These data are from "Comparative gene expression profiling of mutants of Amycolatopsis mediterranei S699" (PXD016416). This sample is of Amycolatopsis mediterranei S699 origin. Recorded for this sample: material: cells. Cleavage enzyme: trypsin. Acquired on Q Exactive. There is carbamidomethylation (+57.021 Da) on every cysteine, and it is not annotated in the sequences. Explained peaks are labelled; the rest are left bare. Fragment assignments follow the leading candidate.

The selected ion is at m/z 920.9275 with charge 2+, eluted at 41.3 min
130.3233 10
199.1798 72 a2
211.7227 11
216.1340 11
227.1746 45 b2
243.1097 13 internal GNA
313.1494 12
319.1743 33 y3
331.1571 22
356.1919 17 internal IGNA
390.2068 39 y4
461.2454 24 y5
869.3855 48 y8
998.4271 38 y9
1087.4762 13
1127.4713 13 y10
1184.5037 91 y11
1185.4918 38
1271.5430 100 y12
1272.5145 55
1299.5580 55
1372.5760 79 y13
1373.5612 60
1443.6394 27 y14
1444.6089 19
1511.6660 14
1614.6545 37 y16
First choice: IIGNATSGEECTFAASGR (prob. 0.99)
Molecular formula: C75H121N23O29S
Calculated mass: 1839.8421 Da
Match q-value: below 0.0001
Taxon: Amycolatopsis mediterranei
Neutral mass: 1839.840 Da